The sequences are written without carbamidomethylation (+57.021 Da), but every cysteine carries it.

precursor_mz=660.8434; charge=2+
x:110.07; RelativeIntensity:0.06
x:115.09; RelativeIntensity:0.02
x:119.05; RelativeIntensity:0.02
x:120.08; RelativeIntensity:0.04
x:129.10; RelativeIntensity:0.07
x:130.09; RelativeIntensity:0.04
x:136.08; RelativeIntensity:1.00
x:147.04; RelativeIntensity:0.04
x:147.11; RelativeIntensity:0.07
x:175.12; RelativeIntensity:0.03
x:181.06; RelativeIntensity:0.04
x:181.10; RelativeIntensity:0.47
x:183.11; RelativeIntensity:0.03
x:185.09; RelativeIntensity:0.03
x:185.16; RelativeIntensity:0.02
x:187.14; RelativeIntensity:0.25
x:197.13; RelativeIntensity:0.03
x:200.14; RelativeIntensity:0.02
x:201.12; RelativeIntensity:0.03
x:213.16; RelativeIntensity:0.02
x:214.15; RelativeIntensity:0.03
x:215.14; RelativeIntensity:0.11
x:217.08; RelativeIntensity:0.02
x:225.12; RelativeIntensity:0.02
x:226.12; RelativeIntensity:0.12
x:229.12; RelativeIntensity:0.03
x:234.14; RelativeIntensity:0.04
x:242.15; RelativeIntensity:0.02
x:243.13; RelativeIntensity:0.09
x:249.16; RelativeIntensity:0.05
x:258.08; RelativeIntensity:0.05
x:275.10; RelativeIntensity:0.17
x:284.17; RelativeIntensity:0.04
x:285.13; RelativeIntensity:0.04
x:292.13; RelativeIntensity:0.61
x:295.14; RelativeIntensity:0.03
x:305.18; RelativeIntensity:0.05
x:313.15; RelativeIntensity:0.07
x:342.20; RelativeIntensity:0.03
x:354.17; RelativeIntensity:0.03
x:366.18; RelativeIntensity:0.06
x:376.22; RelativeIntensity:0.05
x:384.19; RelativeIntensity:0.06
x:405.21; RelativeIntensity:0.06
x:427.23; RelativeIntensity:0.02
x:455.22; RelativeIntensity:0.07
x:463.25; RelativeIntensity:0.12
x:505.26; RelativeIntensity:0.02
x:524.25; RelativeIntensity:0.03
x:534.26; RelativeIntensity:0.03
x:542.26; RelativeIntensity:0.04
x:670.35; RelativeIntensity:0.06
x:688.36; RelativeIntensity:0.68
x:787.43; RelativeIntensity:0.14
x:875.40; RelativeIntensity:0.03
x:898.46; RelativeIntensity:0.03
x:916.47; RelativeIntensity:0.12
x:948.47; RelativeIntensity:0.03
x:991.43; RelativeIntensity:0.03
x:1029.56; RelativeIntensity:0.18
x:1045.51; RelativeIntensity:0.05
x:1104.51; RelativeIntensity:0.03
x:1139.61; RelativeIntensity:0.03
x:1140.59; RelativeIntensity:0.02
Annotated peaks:
147.11  y1
234.14  y2
305.18  y3
376.22  y4
463.25  y5
688.36  y7
787.43  y8
916.47  y9
1029.56  y10
292.13  b2
405.21  b3
534.26  b4
129.10  y1-H2O
130.09  y1-NH3
670.35  y7-H2O
898.46  y9-H2O
1139.61  y11-H2O
1140.59  y11-NH3
275.10  b2-NH3
197.13  int. VP
201.12  int. EV-CO
214.15  int. QI-CO
215.14  int. IE-CO
225.12  int. IE-H2O
226.12  int. PQ
229.12  int. EV
242.15  int. QI
243.13  int. IE
295.14  int. PQS-H2O
313.15  int. PQS
342.20  int. IEV
384.19  int. PQSA
455.22  int. PQSAA
542.26  int. PQSAAS
136.08  Imm-Y
Top candidate: YQIEVPQSAASK
Confidence: 99%
Modified residues: none; Chemical formula: C58H93N15O20; Calculated mass: 1319.6721 Da; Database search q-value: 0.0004; Source protein: SFRICE_012170 (SFRICE_012170, A0A2H1VUW7); Protein positions: 757-768; Organism: Spodoptera frugiperda; Precursor neutral mass: 1319.672 Da

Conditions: The study covers Spodoptera frugiperda and Trichoplusia ni. Recorded for this sample: strain: Sf21; material: cells; extract: tryptic peptides, high pH reversed-phase prefractionated; method: MaxQuant Andromeda peak list, HCD FTMS. Proteins were subjected to digestion with trypsin. Fragments with a clear isotope pattern were recalculated as singly charged ions.